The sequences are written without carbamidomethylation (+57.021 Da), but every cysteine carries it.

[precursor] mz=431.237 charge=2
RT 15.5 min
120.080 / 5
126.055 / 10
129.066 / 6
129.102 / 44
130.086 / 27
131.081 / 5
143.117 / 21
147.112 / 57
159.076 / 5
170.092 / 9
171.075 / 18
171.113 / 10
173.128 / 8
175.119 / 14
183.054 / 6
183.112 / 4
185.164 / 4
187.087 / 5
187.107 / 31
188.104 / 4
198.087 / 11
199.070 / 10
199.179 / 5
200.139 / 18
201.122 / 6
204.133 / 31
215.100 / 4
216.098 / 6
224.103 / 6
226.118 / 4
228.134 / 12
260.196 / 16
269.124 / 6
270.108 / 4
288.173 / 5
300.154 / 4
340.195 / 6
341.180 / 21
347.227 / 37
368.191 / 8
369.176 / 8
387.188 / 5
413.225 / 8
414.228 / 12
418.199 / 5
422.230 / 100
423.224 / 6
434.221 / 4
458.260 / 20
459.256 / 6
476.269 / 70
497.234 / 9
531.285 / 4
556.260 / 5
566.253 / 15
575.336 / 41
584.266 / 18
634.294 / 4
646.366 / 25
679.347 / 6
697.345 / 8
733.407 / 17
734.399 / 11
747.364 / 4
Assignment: QSAVESLK [very high]
PTMs: none; Formula: C36H64N10O14; Intensity explained: 64%; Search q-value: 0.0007; From protein: ATP-dependent RNA helicase (mel-46, G5ED26); Order not shown by the fragments: none
Peaks accounted for: 147.11 y1, 260.20 y2, 347.23 y3, 476.27 y4, 575.34 y5, 288.17 y5++, 733.41 y7, 216.10 b2, 129.10 y1-H2O, 130.09 y1-NH3, 458.26 y4-H2O, 198.09 b2-H2O, 199.07 b2-NH3, 269.12 b3-H2O, 270.11 b3-NH3, 368.19 b4-H2O, 369.18 b4-NH3, 497.23 b5-H2O, 584.27 b6-H2O, 697.35 b7-H2O, 188.10 a2, 422.23 p-H2O++, 131.08 internal-SA-CO, 143.12 internal-AV-CO, 159.08 internal-SA, 171.11 internal-AV, 173.13 internal-SL-CO, 183.11 internal-SL-H2O, 201.12 internal-SL, 300.15 internal-AVE, 387.19 internal-SAVE

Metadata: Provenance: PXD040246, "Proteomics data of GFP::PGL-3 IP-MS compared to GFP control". The sample was taken from Caenorhabditis elegans. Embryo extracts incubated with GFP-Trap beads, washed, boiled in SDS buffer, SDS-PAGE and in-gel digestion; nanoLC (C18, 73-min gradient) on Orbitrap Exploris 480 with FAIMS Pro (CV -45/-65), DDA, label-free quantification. Experimental condition: material: embryos; treatment: heat stress (26 °C); extract: GFP-Trap immunoprecipitation. Proteins were cut into peptides with trypsin. How were the spectra acquired? On Orbitrap Exploris 480, using HCD.